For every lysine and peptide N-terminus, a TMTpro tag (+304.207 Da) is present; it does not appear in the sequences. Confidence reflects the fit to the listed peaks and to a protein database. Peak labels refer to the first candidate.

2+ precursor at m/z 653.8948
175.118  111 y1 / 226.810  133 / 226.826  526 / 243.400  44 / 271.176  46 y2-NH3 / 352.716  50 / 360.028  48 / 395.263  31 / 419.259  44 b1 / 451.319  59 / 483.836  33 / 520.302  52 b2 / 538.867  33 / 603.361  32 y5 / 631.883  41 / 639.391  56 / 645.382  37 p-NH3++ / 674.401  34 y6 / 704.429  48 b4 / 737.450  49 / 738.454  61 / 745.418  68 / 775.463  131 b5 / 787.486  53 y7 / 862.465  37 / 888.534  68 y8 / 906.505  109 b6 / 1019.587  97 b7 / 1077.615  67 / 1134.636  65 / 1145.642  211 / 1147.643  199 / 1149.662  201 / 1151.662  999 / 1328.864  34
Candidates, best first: {"NTLAAMLIR": "confident, 99%"}
Modifications: only the fixed ones
Formula: C51[13C]7H104N14[15N]2O15S
Monoisotopic mass: 1305.7763 Da
Precursor error: -1.0 ppm
Protein match: Bifunctional ligase/repressor BirA (birA, P06709)
Residues: 236-244
Taxon: Escherichia coli
Precursor neutral mass: 1305.775 Da

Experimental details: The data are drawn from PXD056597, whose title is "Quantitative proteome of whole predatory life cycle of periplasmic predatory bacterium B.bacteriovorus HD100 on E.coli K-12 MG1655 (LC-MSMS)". Sampled organism(s): Bdellovibrio bacteriovorus HD100. Recorded for this sample: strain: HD100 and K-12 MG1655; material: cell pellet; genotype: wild type; medium: Ca/HEPES buffer. Digest: trypsin. MS instrument: Orbitrap Fusion Lumos.